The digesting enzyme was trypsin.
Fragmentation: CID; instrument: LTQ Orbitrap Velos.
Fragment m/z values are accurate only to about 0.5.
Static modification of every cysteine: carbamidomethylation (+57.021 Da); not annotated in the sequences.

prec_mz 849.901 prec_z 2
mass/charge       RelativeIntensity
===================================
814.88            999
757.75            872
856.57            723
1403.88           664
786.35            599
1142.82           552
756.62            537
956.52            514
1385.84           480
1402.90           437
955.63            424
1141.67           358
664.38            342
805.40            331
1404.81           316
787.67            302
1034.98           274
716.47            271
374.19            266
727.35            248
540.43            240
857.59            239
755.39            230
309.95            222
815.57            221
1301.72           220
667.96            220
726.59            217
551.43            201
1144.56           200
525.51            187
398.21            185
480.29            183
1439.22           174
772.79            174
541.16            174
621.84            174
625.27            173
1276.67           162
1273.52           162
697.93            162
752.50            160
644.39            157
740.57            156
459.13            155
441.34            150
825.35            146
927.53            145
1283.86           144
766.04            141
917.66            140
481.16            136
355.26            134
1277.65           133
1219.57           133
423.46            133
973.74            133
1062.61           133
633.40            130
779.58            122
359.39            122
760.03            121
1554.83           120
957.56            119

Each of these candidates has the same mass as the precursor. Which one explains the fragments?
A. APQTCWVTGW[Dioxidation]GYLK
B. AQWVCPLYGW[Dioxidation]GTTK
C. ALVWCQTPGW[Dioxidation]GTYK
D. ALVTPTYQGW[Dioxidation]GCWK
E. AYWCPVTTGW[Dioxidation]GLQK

A - APQTCWVTGW[Dioxidation]GYLK.

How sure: very likely, 90%
Fragment ions:
y3: 423.46
y4: 480.29
y6: 755.39
y7: 856.57
y8: 955.63
y9: 1141.67
y10: 1301.72
y11: 1402.90
y12++: 766.04
y13++: 814.88
b4: 398.21
b10: 1219.57
b11: 1276.67
b5-H2O: 540.43
b6-NH3: 727.35
b8-NH3: 927.53
a6: 716.47
y7 isotope: 857.59
b11 isotope: 1277.65